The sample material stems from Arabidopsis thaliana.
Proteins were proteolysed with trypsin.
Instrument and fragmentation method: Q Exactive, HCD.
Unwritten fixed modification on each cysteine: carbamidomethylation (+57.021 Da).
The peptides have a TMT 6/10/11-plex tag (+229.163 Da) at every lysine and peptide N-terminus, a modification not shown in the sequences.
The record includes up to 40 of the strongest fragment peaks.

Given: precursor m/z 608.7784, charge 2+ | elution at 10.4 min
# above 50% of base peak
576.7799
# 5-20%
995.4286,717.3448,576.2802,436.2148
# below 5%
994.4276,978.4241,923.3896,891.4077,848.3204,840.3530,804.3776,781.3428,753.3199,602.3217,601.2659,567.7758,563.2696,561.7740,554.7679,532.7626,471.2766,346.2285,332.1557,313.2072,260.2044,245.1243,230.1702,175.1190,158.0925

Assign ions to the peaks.
y1 175.1190, y4 436.2148, y7 753.3199, y8 840.3530, b5 781.3428, y1-NH3 158.0925, y2-NH3 245.1243, y3-NH3 332.1557, b3-CH4SO 471.2766, b4-CH4SO 602.3217, b5-CH4SO 717.3448, b6-CH4SO 804.3776, b7-CH4SO 891.4077, precursor-CH4SO++ 576.7799, tag ion 230.1702

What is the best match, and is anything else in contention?
M(+15.99)SAMDSSSR
Assignment confidence: 0.99
Other contenders: none

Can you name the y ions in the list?
y1, y4, y7 and y8.